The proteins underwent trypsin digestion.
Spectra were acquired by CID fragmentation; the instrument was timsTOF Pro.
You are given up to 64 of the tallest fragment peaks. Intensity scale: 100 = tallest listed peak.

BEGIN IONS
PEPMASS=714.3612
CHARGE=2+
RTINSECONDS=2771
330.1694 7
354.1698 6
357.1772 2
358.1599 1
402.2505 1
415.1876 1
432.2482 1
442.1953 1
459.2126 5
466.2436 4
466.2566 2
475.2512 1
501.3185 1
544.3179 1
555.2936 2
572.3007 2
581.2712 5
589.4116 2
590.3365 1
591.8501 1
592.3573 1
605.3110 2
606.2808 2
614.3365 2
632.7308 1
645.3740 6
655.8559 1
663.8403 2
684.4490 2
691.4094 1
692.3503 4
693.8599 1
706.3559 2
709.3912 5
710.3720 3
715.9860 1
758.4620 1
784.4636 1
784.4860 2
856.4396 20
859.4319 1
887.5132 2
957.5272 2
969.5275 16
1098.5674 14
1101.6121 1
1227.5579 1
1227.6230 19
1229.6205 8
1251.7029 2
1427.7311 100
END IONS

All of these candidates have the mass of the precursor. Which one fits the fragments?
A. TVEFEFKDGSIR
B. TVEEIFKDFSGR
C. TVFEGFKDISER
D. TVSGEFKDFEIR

B, TVEEIFKDFSGR.

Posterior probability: 0.99
What each peak is: b3+ = 330.1694, b4+ = 459.2126, y4+ = 466.2436, b9++ = 555.2936, b5+ = 572.3007, y5+ = 581.2712, y10-H2O++ = 605.3110, y11++ = 663.8403, y6-NH3+ = 692.3503, y7+ = 856.4396, y8+ = 969.5275, y9+ = 1098.5674, y10+ = 1227.6230, p+ = 1427.7311